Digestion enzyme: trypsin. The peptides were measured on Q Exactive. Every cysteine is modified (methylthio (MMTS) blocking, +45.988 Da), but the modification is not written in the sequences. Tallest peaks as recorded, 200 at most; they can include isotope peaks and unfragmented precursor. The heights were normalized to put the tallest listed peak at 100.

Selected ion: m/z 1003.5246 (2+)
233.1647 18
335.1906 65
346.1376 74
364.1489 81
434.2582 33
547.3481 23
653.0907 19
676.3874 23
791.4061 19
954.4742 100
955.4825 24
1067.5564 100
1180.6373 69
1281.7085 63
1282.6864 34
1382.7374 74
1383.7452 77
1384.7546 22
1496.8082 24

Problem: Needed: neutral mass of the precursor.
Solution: The neutral mass is 2005.035 Da, from (m/z − 1.00728) × 2.

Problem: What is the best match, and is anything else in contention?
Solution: FSEFLTTLLYDEIVSTK
Posterior probability: 0.99

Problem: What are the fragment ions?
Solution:
335.1906	y3
434.2582	y4
547.3481	y5
676.3874	y6
791.4061	y7
954.4742	y8
1067.5564	y9
1180.6373	y10
1281.7085	y11
1382.7374	y12
364.1489	b3
346.1376	b3-H2O
955.4825	y8+i
1383.7452	y12+i
1384.7546	y12+2i

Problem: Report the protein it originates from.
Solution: Malate synthase 1 (MLS1, P30952), residues 529 to 545.

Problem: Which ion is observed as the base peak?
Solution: Assignment for m/z 954.4742: y8, i.e. the last 8 residues (YDEIVSTK), charge 1+.

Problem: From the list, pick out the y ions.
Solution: y3, y4, y5, y6, y7, y8, y9, y10, y11 and y12.

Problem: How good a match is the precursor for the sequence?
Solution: The calculated m/z comes out at 1003.5221, for an error of +2.5 ppm.